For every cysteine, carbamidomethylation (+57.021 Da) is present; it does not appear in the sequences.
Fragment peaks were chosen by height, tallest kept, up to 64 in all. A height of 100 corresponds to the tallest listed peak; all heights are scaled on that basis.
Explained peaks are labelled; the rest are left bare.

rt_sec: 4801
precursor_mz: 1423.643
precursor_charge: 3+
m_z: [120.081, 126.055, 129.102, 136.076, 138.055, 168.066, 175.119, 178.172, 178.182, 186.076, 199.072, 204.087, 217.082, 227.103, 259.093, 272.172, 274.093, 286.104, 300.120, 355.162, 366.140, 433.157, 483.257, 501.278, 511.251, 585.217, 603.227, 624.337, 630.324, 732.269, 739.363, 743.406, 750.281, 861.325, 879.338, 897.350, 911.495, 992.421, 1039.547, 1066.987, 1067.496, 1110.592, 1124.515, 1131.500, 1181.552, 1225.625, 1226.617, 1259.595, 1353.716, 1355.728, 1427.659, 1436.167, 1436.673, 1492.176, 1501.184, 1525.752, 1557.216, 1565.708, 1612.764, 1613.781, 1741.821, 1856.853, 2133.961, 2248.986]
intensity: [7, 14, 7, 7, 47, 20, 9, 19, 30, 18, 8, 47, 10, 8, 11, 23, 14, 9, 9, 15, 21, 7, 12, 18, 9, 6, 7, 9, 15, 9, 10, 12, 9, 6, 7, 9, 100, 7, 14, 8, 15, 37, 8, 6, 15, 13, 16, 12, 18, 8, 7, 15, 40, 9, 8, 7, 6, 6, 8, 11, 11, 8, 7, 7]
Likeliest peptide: none found

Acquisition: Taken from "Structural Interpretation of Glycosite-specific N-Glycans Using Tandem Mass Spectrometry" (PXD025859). The study develops StrucGP, an algorithm for interpreting site-specific N-glycan structures on intact glycopeptides from tandem mass spectra. Intact glycopeptides from mouse brain, Drosophila cells and a mixture of four standard glycoproteins were analysed, using different combinations of desalting and enrichment columns and exoglycosidase digestions (sialidase, fucosidase, hexosaminidase, galactosidase) to validate the structure assignments. Sample conditions: organism: Mus musculus; material: brain; treatment: hexosaminidase. The digest was prepared with trypsin. Mass spectrometer: Orbitrap Fusion Lumos. Fragmentation method: HCD.